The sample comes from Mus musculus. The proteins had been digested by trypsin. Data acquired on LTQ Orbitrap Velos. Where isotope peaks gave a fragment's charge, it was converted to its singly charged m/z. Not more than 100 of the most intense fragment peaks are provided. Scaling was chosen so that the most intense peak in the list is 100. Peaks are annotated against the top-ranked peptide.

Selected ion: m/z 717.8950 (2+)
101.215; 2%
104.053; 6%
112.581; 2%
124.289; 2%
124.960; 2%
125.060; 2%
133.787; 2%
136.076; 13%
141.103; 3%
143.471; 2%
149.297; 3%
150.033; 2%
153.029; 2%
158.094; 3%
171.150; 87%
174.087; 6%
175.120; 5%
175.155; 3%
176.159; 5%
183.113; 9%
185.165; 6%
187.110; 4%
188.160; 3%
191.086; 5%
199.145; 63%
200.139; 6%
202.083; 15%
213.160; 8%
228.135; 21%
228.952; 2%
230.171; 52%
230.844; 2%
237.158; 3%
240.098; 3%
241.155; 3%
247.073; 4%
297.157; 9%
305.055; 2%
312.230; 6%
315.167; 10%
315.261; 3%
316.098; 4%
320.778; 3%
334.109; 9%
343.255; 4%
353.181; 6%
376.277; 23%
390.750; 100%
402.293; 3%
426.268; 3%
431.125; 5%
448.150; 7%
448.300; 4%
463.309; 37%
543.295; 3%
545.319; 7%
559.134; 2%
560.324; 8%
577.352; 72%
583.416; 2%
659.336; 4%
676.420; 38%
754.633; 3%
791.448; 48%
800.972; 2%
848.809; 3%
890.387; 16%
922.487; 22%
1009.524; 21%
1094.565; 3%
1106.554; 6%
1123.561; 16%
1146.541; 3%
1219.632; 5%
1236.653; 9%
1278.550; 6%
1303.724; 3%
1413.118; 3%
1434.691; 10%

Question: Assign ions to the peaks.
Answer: a(2)+ = 171.15 | y(3)+ = 577.35 | b(2)+ = 199.15 | intact tag = 230.17 | y(5)+ = 791.45 | y(4)+ = 676.42 | y(2)+ = 463.31 | y(1)+ = 376.28 | y(6)+ = 922.49 | y(7)+ = 1009.52 | int LN = 228.14 | y(8)+ = 1123.56 | int NS = 202.08 | int LNS = 315.17 | int SMD = 334.11 | int LNS-H2O = 297.16 | y(9)+ = 1236.65 | int VL = 213.16 | y(3)-NH3+ = 560.32 | int NSMD = 448.15 | int NS-CO = 174.09 | int LN-CO = 200.14 | M immonium = 104.05 | int VL-CO = 185.17 | b(3)+ = 312.23 | y(9)-NH3+ = 1219.63 | int SMD-H2O = 316.10 | int MD = 247.07 | b(4)+ = 426.27

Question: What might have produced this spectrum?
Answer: VVLNSMDVNSK[+229.1629]
P(correct): 0.99

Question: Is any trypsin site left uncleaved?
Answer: No missed sites.